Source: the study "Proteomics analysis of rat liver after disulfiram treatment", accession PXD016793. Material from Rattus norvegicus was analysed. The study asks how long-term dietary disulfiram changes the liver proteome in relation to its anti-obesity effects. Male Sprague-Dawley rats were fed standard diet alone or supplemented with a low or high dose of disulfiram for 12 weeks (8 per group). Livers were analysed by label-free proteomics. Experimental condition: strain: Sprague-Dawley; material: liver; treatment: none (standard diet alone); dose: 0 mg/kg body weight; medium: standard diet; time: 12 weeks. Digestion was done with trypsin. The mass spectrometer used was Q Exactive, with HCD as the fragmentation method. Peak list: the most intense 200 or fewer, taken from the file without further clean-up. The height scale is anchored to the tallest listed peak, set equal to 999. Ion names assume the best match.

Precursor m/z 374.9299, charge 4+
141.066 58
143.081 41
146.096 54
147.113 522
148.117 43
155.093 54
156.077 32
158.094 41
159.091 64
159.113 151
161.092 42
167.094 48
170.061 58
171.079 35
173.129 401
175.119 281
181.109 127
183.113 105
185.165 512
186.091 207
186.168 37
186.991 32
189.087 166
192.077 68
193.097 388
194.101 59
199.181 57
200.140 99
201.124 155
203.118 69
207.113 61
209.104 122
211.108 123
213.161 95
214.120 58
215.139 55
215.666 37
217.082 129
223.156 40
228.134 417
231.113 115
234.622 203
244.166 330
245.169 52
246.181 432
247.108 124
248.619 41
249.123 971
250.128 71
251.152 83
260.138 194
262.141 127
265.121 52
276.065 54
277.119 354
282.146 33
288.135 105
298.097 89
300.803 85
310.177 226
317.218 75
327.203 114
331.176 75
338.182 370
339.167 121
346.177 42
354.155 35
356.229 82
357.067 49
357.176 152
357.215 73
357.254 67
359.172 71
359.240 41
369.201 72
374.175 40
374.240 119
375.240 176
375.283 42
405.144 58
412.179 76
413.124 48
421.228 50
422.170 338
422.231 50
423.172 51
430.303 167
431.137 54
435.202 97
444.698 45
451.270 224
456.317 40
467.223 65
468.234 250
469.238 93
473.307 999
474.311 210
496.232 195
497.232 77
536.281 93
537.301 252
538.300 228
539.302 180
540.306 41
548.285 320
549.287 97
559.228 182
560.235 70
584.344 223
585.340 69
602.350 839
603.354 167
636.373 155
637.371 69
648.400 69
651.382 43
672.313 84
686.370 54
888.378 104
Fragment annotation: 147.113 [y1+ +K] | 262.141 [y2+ +D] | 422.170 [y3+ +C(+57.02)] | 559.228 [y4+ +H] | 672.313 [y5+ +L] | 444.698 [y7++ +SE] | 141.066 [b2+ +GT(-18.01)] | 288.135 [b3+ +F] | 359.172 [b4+ +A] | 496.232 [b5+ +H] | 248.619 [b5++] | 405.144 [y3-NH3+] | 260.138 [a3+] | 331.176 [a4+] | 468.234 [a5+] | 148.117 [y1+ iso1] | 423.172 [y3+ iso1] | 469.238 [a5+ iso1] | 497.232 [b5+ iso1] | 560.235 [y4+ iso1]
Best match: GT(-18.01)FAHLSELHC(+57.02)DK (less likely)
Precursor neutral mass: 1495.690 Da